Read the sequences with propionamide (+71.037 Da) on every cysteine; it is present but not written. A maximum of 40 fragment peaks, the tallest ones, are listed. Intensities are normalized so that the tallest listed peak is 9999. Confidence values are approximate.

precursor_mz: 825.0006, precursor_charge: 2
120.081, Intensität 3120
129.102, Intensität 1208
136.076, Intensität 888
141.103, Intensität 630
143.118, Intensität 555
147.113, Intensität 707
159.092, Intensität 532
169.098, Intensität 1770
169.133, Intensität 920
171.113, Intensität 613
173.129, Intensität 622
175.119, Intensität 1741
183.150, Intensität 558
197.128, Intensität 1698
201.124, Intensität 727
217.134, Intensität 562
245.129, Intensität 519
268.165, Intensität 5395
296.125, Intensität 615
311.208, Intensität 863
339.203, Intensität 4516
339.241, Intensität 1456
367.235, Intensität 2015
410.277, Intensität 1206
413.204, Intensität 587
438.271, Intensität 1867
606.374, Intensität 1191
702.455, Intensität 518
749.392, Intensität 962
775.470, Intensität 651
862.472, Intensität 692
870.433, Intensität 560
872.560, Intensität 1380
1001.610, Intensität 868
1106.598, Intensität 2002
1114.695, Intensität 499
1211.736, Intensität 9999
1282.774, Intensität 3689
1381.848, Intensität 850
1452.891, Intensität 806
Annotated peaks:
141.103,internal-PA-CO
143.118,internal-AV-CO
169.098,internal-PA
169.133,a2
171.113,internal-AV
173.129,internal-TV-CO
175.119,y1
197.128,b2
201.124,internal-TV
268.165,b3
339.203,internal-PAVA
339.241,a4
367.235,b4
410.277,a5
438.271,b5
606.374,y11++
702.455,y6
775.470,y15++
872.560,y8
1001.610,y9
1114.695,y10
1211.736,y11
1282.774,y12
1381.848,y13
1452.891,y14
Putative peptide: VPAVAPLEGLTVTLLR (prob. 0.99)
Theoretical neutral mass: 1647.9923 Da | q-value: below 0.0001 | Protein match: Intercellular adhesion molecule N-terminal domain-containing protein (LOC132342121, A0A3Q1LWY8)

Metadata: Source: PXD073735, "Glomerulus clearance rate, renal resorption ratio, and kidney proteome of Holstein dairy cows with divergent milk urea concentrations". Sample: Bos taurus. Recorded for this sample: strain: German Holstein; material: kidney cortex and medulla; medium: total mixed ration, 15% crude protein. The proteins underwent trypsin digestion. The instrument in this experiment was Q Exactive HF.